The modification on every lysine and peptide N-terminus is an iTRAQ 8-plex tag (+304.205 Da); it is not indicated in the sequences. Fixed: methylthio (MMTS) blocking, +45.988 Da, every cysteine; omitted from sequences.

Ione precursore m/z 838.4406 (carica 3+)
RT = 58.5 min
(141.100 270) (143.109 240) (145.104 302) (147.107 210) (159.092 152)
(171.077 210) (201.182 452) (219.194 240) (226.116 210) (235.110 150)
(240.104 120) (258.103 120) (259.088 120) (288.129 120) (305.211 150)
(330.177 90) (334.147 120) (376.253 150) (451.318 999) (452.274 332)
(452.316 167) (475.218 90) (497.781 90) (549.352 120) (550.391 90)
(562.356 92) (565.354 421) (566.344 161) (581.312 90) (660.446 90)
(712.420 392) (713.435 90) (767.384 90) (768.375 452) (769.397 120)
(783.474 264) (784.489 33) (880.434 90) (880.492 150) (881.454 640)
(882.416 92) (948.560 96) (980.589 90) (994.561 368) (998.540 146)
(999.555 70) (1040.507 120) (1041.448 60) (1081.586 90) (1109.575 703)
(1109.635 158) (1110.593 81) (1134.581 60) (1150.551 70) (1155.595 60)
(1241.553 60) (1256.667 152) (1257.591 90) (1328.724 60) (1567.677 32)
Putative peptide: FNSDLIDFASTSQAFNK
Posterior probability: 0.99
Elemental formula: C99[13C]14H173N27[15N]2O35; Error: -2.4 ppm; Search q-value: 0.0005; Neutral mass: 2512.300 Da; Residues whose order the peaks leave open: N2-D4, A9-T11, S12-Q13
Matched peaks:
451.318: y1
565.354: y2
712.420: y3
783.474: y4
998.540: y6
452.274: b1
768.375: b4
881.454: b5
994.561: b6
1109.575: b7
1256.667: b8
1081.586: y7-H2O
305.211: cleaved tag

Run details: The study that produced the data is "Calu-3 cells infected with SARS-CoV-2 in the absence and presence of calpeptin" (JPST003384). The sample under study is from Homo sapiens. Sample conditions: strain: Calu-3; material: cells. The digestion used trypsin. The data come from TripleTOF 5600.